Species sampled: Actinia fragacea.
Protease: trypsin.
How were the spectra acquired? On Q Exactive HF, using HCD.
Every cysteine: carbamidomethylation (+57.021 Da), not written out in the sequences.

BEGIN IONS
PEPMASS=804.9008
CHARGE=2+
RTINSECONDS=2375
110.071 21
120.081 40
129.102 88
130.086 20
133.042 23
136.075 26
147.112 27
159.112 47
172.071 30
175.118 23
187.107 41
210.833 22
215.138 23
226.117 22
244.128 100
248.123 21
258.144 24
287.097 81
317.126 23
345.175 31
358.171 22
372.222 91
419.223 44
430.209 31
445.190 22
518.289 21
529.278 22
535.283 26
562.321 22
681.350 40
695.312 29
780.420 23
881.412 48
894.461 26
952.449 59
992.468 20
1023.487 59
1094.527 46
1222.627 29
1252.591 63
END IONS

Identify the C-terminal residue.
K, that is, lysine.

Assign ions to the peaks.
y1-H2O+ = 129.102; y1-NH3+ = 130.086; C(cam) immonium = 133.042; Y immonium = 136.075; y1+ = 147.112; a2+ = 159.112; b2+ = 187.107; b3-H2O+ = 226.117; b3+ = 244.128; y2-NH3+ = 258.144; y3+ = 372.222; y4+ = 535.283; y5+ = 695.312; y7+ = 881.412; y8+ = 952.449; y9+ = 1023.487; y10+ = 1094.527; y12+ = 1252.591

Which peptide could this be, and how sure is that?
SVGLGTAAASVCYPQK (prob. 99%)